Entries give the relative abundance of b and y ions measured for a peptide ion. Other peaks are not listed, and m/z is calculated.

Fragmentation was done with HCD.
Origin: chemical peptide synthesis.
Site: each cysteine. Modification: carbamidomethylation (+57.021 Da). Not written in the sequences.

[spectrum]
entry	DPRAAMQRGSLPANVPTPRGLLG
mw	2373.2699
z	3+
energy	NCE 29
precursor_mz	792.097
M/Z,RelativeIntensity,Ion
810.483,999,y8
1003.552,332,y20++
213.087,194,b2
676.349,153,b13++
1191.684,140,y12
596.346,126,y12++
968.033,113,y19++
1023.595,104,y10
612.383,97,y6
189.123,71,y2
909.552,70,y9
405.745,69,y8++
866.995,57,y17++

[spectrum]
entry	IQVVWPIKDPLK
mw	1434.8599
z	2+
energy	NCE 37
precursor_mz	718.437
M/Z,RelativeIntensity,Ion
242.150,999,b2
810.508,480,y7
341.218,479,b3
357.250,451,y3
996.588,216,y8
600.372,143,y5
472.277,136,y4
147.113,124,y1
1095.656,95,y9
1194.724,76,y10
260.197,58,y2
440.287,53,b4
713.456,36,y6
626.366,26,b5
405.758,18,y7++
1079.625,13,b9
498.797,11,y8++
723.419,11,b6
1176.678,5,b10

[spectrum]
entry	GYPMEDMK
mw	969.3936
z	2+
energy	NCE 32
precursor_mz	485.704
M/Z,RelativeIntensity,Ion
750.316,999,y6
375.662,929,y6++
278.153,843,y2
653.263,619,y5
147.113,504,y1
522.223,321,y4
393.180,201,y3
221.092,133,b2

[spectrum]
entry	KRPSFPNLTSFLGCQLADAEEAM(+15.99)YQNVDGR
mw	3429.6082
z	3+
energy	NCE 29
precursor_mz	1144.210
M/Z,RelativeIntensity,Ion
232.140,999,y2
1069.473,707,y9
347.167,701,y3
851.401,685,y7
923.985,649,b16++
560.279,626,y5
1017.017,601,b18++
867.443,514,b15++
1198.516,491,y10
1513.622,489,y13
688.337,452,y6
1327.558,447,y11
959.504,416,b17++
175.119,377,y1
1584.659,376,y14
998.436,369,y8
1398.595,334,y12
616.357,304,b5
285.203,237,b2
1052.536,236,b19++
1697.744,230,y15
446.236,221,y4
638.346,191,b11++
1181.578,173,b21++
694.888,163,b12++
1275.684,155,b11
1041.584,150,b9
803.414,147,b14++
1445.790,128,b13
827.452,117,b7
1290.615,115,b23++
940.536,113,b8
1436.176,111,b25++

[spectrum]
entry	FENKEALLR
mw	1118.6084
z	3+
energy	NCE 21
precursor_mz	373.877
M/Z,RelativeIntensity,Ion
422.256,999,y7++
486.777,787,y8++
288.203,561,y2
472.324,518,y4
401.287,479,y3
601.367,305,y5
277.118,223,b2
719.336,170,b6
360.172,145,b6++
365.235,135,y6++
324.653,125,b5++
175.119,124,y1
648.299,85,b5
201.147,82,y3++
519.256,45,b4
729.462,37,y6
391.161,30,b3
236.666,28,y4++
416.714,11,b7++

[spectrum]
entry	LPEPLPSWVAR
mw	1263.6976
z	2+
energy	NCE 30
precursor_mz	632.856
M/Z,RelativeIntensity,Ion
925.525,999,y8
715.389,584,y6
211.144,290,b2
576.314,260,y10++
340.187,248,b3
1054.568,224,y9
463.266,217,y8++
358.198,173,y6++
437.239,71,b4
828.473,60,y7
550.324,47,b5
1151.621,46,y10
618.336,33,y5
175.119,26,y1
531.304,25,y4
414.740,25,y7++
345.224,21,y3
246.156,21,y2
527.788,21,y9++
920.488,2,b8

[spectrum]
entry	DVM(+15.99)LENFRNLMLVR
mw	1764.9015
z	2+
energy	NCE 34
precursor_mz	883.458
M/Z,RelativeIntensity,Ion
175.119,999,y1
215.103,260,b2
581.829,246,y9++
745.439,130,y6
702.893,95,y11++
274.187,93,y2
362.138,83,b3
646.351,68,y10++
825.945,61,y13++
387.271,59,y3
631.396,56,y5
518.312,48,y4

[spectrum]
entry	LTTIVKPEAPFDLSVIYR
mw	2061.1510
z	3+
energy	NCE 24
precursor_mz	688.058
M/Z,RelativeIntensity,Ion
637.367,999,y5
924.517,893,y16++
555.303,797,y9++
865.478,524,y7
817.451,495,y14++
451.266,487,y3
215.139,471,b2
953.567,418,b9
550.335,386,y4
656.861,385,b12++
767.917,277,y13++
750.451,265,y6
1012.546,213,y8
873.993,186,y15++
975.041,182,y17++
1109.599,141,y9
703.869,139,y12++
528.339,120,b5
375.729,102,y6++

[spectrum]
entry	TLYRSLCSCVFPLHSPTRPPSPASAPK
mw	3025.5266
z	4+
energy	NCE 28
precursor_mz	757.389
M/Z,RelativeIntensity,Ion
820.449,999,y16++
715.381,276,y14++
893.984,271,y17++
547.302,250,y16+++
244.166,235,y2
646.852,220,y13++
928.463,210,b25+++
1240.581,202,b10
603.336,144,y12++
1387.650,141,b11
596.325,129,y17+++
1141.513,126,b9
771.923,110,y15++
477.256,110,y14+++
742.855,99,b12++
1205.664,79,y12
938.139,75,y25+++
147.113,74,y1
904.784,70,b24+++
571.260,69,b9++
215.139,65,b2
981.482,61,b8
734.420,54,b6
867.926,52,b14++
943.518,50,y18++
758.382,44,b19+++
620.794,44,b10++
1010.493,44,b17++
911.442,41,b15++
694.328,38,b11++
570.325,35,y6
447.729,35,b7++
851.462,35,y9
726.031,29,b18+++
1292.696,25,y13
1067.049,25,y20++
1597.786,23,b13
426.235,23,y9++
831.751,23,y23+++
514.951,22,y15+++
315.203,21,y3
1185.596,21,b20++
491.245,18,b8++
1088.543,14,b18++

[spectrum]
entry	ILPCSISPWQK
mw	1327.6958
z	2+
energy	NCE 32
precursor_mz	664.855
M/Z,RelativeIntensity,Ion
551.771,999,y9++
845.452,405,y7
1102.535,383,y9
558.303,352,y4
1005.482,255,y8
645.336,241,y5
227.175,98,b2
758.420,90,y6
275.171,83,y2
147.113,82,y1
461.251,48,y3
608.313,44,y10++
503.245,44,y8++